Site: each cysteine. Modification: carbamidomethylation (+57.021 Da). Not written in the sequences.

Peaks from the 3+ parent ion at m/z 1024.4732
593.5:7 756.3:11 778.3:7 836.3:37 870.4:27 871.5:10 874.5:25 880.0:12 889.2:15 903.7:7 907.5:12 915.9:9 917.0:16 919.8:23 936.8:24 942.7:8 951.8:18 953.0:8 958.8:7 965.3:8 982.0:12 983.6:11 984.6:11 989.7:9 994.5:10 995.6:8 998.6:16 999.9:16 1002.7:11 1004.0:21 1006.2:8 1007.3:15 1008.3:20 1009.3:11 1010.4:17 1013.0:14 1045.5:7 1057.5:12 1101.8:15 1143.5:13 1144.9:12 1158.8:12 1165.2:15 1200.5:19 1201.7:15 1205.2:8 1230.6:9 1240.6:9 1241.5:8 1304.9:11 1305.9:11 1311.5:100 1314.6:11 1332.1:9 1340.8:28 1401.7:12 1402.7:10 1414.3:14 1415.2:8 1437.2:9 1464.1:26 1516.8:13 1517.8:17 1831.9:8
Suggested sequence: M[+15.9949]KEEEVE[-18.0106]ALLAGQEDSNGCINYEAFVK
Assignment confidence: 0.40
Lower-ranked matches: M[+15.9949]KEE[-18.0106]EVEALLAGQEDSNGCINYEAFVK [0.15]; M[+15.9949]KE[-18.0106]EEVEALLAGQEDSNGCINYEAFVK [0.15]; M[+15.9949]KEEE[-18.0106]VEALLAGQEDSNGCINYEAFVK [0.15]; something unlisted [0.15]
From protein: Myosin light chain 1/3, skeletal muscle isoform (Myl1, P05977) | Taxon: Mus musculus | Measured neutral mass: 3070.398 Da
What each peak is, taking the likeliest candidate: {"836.3": "b15(2+)", "870.4": "y7", "936.8": "b17(2+)", "1008.3": "y18(2+)", "1200.5": "y10", "951.8": "y17(2+)", "1101.8": "b20(2+)", "1201.7": "y10 13C", "1143.5": "y9", "1516.8": "y13", "1158.8": "b21(2+)", "1401.7": "y12", "1057.5": "b9", "1304.9": "b23(2+)", "1314.6": "y11", "983.6": "y8", "756.3": "y6", "871.5": "y7 13C", "1402.7": "y12 13C", "915.9": "y16(2+)", "1205.2": "y22(2+)", "593.5": "y5", "778.3": "b14(2+)"}

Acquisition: Source species: Mus musculus. The sample: strain: C57BL/6J; material: soleus muscle; treatment: hindlimb unloading. The proteins underwent trypsin digestion. Spectra were acquired on LTQ Orbitrap Elite. Fragment masses are of low resolution, good to about 0.5 m/z.